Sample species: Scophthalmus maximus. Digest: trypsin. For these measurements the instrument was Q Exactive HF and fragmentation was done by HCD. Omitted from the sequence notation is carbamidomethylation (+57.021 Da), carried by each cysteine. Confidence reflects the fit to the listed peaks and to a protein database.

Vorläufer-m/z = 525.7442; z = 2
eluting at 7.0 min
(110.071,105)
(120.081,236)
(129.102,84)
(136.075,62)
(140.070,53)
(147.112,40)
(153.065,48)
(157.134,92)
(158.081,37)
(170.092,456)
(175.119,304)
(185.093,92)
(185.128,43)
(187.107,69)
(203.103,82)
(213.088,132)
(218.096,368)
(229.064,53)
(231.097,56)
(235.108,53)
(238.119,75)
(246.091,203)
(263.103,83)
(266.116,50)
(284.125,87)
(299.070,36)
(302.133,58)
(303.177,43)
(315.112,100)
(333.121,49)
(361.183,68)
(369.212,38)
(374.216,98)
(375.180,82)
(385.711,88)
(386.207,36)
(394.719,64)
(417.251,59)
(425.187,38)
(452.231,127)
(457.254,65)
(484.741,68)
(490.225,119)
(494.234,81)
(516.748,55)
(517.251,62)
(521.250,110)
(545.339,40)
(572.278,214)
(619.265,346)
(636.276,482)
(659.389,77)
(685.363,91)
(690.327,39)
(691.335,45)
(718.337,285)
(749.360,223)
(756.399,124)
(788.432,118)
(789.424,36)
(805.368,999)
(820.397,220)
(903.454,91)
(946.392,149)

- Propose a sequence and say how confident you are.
  ETALDM(+15.99)AQR (highly likely)

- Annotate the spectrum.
  175.119 is y1 | 203.103 is a2 | 213.088 is b2-H2O | 231.097 is b2 | 284.125 is b3-H2O | 302.133 is b3 | 303.177 is y2 | 374.216 is y3 | 375.180 is y6^2 | 457.254 is y4-CH4SO | 521.250 is y4 | 572.278 is y5-CH4SO | 636.276 is y5 | 685.363 is y6-CH4SO | 749.360 is y6 | 756.399 is y7-CH4SO | 820.397 is y7
Probable co-eluting peptide: NMSVEEADR, charge 2, m/z 525.73; its peaks: 246.091 is b2 | 333.121 is b3 | 361.183 is y3 | 490.225 is y4 | 619.265 is y5 | 718.337 is y6 | 805.368 is y7